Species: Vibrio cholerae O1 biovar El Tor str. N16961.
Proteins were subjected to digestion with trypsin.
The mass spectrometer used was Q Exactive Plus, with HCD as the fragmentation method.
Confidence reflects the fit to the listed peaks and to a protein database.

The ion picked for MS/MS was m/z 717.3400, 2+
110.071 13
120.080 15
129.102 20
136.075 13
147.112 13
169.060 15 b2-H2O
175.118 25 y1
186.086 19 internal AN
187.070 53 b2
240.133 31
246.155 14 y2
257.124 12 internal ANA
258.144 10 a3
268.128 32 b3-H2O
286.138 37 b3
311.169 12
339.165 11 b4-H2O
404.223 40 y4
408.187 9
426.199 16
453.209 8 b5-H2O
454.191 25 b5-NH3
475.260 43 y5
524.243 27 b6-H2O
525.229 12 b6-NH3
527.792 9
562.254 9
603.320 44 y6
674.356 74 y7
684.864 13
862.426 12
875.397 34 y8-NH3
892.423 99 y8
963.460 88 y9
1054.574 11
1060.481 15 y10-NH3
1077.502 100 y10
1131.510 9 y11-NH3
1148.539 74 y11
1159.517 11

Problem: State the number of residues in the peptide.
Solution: 14 residues in total.

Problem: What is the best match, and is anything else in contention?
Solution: EGVANAW[+31.9898]AQAGTAR
Confidence in the match: 90%